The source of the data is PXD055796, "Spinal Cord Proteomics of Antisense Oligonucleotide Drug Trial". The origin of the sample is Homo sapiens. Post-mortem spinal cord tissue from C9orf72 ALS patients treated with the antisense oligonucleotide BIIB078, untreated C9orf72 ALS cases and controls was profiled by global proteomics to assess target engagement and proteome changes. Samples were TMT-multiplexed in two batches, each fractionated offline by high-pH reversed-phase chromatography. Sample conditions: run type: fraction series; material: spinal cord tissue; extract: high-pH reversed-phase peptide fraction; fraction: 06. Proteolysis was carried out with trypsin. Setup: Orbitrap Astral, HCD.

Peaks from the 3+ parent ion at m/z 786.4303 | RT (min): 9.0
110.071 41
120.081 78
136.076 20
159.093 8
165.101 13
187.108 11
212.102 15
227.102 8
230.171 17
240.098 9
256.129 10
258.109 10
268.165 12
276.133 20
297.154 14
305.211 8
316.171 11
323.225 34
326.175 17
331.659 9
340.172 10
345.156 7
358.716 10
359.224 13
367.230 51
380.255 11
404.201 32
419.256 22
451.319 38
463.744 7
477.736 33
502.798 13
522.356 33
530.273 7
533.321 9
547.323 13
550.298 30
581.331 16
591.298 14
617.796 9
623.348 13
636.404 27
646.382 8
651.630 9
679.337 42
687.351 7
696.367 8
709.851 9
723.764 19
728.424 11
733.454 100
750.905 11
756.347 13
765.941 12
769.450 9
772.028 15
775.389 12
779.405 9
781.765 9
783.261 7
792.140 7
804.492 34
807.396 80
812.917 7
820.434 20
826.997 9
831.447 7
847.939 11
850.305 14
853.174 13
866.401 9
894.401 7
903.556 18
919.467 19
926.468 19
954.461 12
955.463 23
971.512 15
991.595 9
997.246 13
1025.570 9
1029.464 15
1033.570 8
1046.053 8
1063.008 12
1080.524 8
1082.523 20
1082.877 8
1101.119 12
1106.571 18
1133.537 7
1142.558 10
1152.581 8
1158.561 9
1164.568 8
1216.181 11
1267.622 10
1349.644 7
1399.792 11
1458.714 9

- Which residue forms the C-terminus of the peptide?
  Lysine (K).

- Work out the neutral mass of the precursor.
  It is 2356.269 Da, since (m/z − 1.00728) × 3 gives that value.

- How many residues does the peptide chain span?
  16 amino acid residues.

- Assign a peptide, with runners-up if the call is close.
  (+304.21)-NMEQFQVSVSVAPNAK(+304.21)
Conf.: 99%
Lower-ranked matches: n/a

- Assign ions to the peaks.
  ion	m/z
imm F	120.08
int. VAP	268.17
intact tag	305.21
y4-NH3^2+	358.72
y4^2+	367.23
b1	419.26
y1	451.32
y2	522.36
b2	550.30
y3	636.40
b3	679.34
y4	733.45
a4	779.41
y5	804.49
b4	807.40
y6	903.56
a5	926.47
b5	954.46
b6	1082.52
b7-NH3	1164.57